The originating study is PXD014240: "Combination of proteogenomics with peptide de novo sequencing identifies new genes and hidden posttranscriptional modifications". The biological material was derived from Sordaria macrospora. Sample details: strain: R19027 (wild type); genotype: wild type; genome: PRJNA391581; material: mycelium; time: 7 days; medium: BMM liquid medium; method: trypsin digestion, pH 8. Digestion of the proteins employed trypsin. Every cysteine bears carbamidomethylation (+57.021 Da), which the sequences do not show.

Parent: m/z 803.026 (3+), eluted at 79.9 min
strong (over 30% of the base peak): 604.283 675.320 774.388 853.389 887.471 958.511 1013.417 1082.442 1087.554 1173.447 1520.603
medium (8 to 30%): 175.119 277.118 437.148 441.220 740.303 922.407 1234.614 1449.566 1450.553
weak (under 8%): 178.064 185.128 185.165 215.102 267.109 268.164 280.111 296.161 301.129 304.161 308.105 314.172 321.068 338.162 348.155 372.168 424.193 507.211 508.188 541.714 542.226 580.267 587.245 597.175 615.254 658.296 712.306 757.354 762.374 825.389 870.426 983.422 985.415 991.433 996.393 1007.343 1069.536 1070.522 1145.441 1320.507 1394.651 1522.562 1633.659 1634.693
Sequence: [Acetyl]-ATVEHCLCCFEALVAYHER
Conf.: almost certain, 99%
Alternative assignments: nothing close
Mods: acetylation on the N-terminus; Elemental formula: C103H155N29O32S3; Calculated mass: 2406.0555 Da; Bond coverage: 16 of 18; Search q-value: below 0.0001; Protein's organism: Sordaria macrospora; Neutral mass: 2406.056 Da
Assignments:
y5 675.32
y6 774.39
y8 958.51
y7 887.47
b7 853.39
b9 1173.45
b8 1013.42
y9 1087.55
y4 604.28
b12 1520.60
b6 740.30
y3 441.22
y10 1234.61
internal-FE 277.12
internal-CFE 437.15
y1 175.12
b11 1449.57
b10 1320.51
y2 304.16
b5 580.27
b3 314.17
b2 215.10
internal-CF-CO 280.11
b3-H2O 296.16
y11 1394.65
internal-CCFE 597.18
y5-NH3 658.30
y13-H2O(2+) 825.39
internal-CC 321.07
a8 985.42
y9-NH3 1070.52
internal-CF 308.11
a6 712.31
y5(2+) 338.16
internal-FEA 348.16
internal-EH 267.11
y3-NH3 424.19
b8(2+) 507.21
internal-YH 301.13
y9-H2O 1069.54
internal-AYH 372.17
y6-NH3 757.35
internal-CFEA 508.19
internal-AL 185.13